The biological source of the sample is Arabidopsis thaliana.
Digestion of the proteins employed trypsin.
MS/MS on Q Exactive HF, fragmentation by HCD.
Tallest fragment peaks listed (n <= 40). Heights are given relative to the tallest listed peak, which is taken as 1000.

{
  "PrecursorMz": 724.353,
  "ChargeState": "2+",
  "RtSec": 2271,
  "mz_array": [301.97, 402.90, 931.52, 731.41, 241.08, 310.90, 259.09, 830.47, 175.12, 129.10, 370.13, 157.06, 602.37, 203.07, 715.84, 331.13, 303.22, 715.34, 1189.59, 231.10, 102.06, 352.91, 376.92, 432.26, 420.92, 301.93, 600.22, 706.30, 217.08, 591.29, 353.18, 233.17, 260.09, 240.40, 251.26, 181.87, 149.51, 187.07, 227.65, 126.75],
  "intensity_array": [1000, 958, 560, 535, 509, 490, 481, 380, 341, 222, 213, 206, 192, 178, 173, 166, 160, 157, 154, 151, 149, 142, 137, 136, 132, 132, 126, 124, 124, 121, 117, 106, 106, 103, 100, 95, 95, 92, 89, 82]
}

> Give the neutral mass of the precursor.
Take the m/z, subtract 1.00728, multiply what remains by 2, and you get 1446.691 Da.

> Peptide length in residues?
The peptide has 12 residues.

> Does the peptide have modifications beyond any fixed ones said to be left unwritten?
None to report.

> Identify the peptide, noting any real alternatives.
- EEEETVEAVEKR (prob. 90%)

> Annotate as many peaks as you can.
y(1) at 175.12 | y(2) at 303.22 | y(3) at 432.26 | y(5) at 602.37 | y(6) at 731.41 | y(7) at 830.47 | y(8) at 931.52 | y(10) at 1189.59 | b(2) at 259.09 | b(2)-H2O at 241.08 | b(3)-H2O at 370.13 | b(5)-H2O at 600.22 | a(1) at 102.06 | a(2) at 231.10 | parent-H2O(2+) at 715.34 | parent-NH3(2+) at 715.84